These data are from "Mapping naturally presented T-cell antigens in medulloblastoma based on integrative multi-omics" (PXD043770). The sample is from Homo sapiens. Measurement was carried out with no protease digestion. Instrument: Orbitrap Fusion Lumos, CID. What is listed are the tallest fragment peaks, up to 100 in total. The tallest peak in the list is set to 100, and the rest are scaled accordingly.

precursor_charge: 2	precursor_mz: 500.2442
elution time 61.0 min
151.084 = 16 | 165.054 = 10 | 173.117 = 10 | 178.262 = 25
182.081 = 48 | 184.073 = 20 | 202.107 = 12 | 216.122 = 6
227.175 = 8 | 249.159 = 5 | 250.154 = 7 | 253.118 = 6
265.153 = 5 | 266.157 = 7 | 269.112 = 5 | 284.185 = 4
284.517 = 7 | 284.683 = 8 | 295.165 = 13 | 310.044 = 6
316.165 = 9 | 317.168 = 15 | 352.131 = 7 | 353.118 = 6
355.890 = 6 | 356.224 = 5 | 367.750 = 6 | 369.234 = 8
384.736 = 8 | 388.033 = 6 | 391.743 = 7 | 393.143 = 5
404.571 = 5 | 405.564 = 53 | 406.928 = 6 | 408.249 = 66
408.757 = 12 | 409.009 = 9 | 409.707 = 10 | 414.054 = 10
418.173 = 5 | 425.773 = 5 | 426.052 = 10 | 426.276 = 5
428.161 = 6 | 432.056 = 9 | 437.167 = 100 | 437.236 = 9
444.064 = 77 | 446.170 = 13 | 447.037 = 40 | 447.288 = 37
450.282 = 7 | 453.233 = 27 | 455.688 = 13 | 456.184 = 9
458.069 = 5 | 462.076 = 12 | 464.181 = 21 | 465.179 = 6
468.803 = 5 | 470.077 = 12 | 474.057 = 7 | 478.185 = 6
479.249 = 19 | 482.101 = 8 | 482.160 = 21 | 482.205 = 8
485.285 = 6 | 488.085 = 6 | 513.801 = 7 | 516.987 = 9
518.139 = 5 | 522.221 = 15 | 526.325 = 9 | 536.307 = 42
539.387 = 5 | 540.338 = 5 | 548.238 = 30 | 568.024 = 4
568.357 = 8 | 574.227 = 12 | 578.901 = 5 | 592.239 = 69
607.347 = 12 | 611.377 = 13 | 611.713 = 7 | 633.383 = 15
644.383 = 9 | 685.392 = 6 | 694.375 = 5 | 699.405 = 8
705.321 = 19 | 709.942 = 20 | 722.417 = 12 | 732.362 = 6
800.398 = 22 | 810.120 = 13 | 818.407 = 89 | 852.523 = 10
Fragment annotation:
b8 818.407
b6 592.239
y3 408.249
y1 182.081
y4 536.307
b8-H2O 800.398
b5 464.181
b7 705.321
b5-H2O 446.170
y2 295.165
b6-H2O 574.227
y5 607.347
y6 694.375
b4 393.143
MSAQ internal 418.173
Proposed sequence: SSMSAQLLY, 99%
PTMs: none | Monoisotopic mass: 998.4743 Da | From protein: Rabankyrin-5 (ANKFY1, Q9P2R3) | Location: 203-211 | Neutral mass: 998.474 Da